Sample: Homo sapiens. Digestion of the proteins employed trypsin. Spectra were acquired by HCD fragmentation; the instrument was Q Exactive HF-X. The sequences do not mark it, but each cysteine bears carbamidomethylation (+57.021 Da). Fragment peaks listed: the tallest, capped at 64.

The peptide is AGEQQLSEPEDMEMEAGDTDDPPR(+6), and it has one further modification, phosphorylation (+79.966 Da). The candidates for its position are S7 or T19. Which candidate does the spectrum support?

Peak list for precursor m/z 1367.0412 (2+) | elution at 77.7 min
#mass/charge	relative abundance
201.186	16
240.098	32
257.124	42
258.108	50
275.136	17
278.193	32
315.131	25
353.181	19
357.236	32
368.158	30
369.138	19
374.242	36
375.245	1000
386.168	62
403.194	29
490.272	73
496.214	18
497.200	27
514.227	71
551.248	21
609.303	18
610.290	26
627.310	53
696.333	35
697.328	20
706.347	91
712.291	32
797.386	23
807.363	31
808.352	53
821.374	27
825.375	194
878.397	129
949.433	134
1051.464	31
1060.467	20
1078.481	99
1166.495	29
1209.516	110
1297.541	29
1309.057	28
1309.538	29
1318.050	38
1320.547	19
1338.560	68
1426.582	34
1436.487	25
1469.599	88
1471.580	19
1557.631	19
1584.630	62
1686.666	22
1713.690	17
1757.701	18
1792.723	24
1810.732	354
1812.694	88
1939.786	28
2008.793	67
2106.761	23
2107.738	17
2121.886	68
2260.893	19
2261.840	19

The ions y8 at 878.397, y9 at 949.433 and y16 at 1810.732 fit S7 and not T19. S7 carries the modification: AGEQQLS(ph)EPEDMEMEAGDTDDPPR(+6).

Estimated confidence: firm
Fragment ions: 375.25 y3; 1810.73 y16; 825.38 b8-H3PO4; 949.43 y9; 878.40 y8; 1209.52 y11; 1078.48 y10; 706.35 y6; 1469.60 y13; 490.27 y4; 514.23 b5; 2121.89 y19-H3PO4; 1338.56 y12; 2008.79 y18-H3PO4; 386.17 b4; 1584.63 y14; 627.31 b6; 258.11 b3; 257.12 int(QQ); 1318.05 precursor-H3PO4²⁺; 696.33 b7-H3PO4; 1426.58 b13-H3PO4; 240.10 b3-H2O; 357.24 y3-H2O; 278.19 y2; 1051.46 b10-H3PO4; 368.16 b4-H2O; 1166.50 b11-H3PO4; 1297.54 b12-H3PO4; 497.20 b5-NH3; 821.37 y7; 610.29 b6-NH3; 315.13 int(GEQ); 1792.72 y16-H2O; 2106.76 y18; 1686.67 b15-H3PO4; 1060.47 y10-H2O; 369.14 b4-NH3; 1320.55 y12-H2O; 1557.63 b14-H3PO4; 1757.70 b16-H3PO4; 496.21 b5-H2O; 609.30 b6-H2O